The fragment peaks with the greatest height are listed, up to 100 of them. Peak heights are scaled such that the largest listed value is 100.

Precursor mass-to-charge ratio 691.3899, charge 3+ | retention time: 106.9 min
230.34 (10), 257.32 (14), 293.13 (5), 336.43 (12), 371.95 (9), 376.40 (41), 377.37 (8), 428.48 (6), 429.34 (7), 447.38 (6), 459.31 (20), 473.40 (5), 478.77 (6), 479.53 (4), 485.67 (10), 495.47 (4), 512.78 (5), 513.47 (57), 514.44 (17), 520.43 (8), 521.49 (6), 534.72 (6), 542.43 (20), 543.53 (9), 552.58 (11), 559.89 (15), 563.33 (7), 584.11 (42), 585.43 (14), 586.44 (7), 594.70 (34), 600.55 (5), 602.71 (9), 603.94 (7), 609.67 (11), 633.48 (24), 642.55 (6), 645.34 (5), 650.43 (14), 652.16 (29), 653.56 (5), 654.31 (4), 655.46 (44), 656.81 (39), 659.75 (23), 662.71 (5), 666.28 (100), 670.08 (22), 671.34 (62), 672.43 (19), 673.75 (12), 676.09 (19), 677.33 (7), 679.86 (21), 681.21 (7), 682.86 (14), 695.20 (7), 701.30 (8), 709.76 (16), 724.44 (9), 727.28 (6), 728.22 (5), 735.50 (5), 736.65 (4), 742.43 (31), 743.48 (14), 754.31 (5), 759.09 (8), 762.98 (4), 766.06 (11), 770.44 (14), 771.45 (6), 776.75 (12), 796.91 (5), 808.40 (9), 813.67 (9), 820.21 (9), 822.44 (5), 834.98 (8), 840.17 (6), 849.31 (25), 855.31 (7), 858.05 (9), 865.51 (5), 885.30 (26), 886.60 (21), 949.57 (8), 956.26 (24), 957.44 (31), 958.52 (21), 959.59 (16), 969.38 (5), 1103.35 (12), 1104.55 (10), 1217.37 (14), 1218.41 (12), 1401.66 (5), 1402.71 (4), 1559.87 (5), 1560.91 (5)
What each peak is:
m/z 376.40: y1 +K[TMT6plex]
m/z 513.47: y2 +H
m/z 257.32: y2²⁺
m/z 584.11: y3 +A
m/z 671.34: y4 +S
m/z 336.43: y4²⁺
m/z 742.43: y5 +A
m/z 371.95: y5²⁺
m/z 428.48: y6²⁺ +L
m/z 969.38: y7 +N
m/z 485.67: y7²⁺
m/z 594.70: y9²⁺ +AF
m/z 652.16: y10²⁺ +D
m/z 709.76: y11²⁺ +N[Deamidated]
m/z 473.40: y11³⁺
m/z 766.06: y12²⁺ +I
m/z 822.44: y13²⁺ +I
m/z 886.60: y14²⁺ +Q
m/z 429.34: b2 +[TMT6plex]-AQ
m/z 542.43: b3 +I
m/z 655.46: b4 +I
m/z 770.44: b5 +N[Deamidated]
m/z 885.30: b6 +D
m/z 478.77: b7²⁺ +A
m/z 552.58: b8²⁺ +F
m/z 609.67: b9²⁺ +N
m/z 666.28: b10²⁺ +L
m/z 1401.66: b11 +A
m/z 701.30: b11²⁺
m/z 1559.87: b13 +SA
m/z 849.31: b14²⁺ +H
m/z 724.44: y5-H2O
m/z 813.67: y13-H2O²⁺
m/z 656.81: b10-H2O²⁺
m/z 585.43: y9-H2O²⁺ or y14-H2O³⁺
m/z 377.37: y1 13C
m/z 543.53: b3 13C
m/z 672.43: y4 13C
m/z 743.48: y5 13C
m/z 1402.71: b11 13C
m/z 1560.91: b13 13C
Proposed peptide: [TMT6plex]-AQIIN[Deamidated]DAFNLASAHK[TMT6plex] 98%
Formula: C87[13C]8H152N22[15N]2O27 | Monoisotopic mass: 2071.1468 Da | Error: +0.5 ppm | Matched intensity: 58% | Backbone bonds with an ion: 14 of 14 | Source protein: Aminopeptidase N (ANPEP, P15144) | Position in protein: 659-673 | Protein's organism: Homo sapiens

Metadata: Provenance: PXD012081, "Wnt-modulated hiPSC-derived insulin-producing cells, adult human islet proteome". The material is from Homo sapiens. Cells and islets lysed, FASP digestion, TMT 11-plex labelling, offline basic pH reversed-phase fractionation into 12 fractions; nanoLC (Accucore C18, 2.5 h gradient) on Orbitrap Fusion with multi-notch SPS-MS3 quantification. The sample: run type: fraction series; material: hiPSC-derived pancreatic endocrine cells and adult pancreatic islets (mixed in TMT pool); extract: basic pH reversed-phase peptide fraction. Cleavage enzyme: trypsin. Instrument and fragmentation method: Orbitrap Fusion, CID. MS2 resolution: low (0.5 m/z tolerance).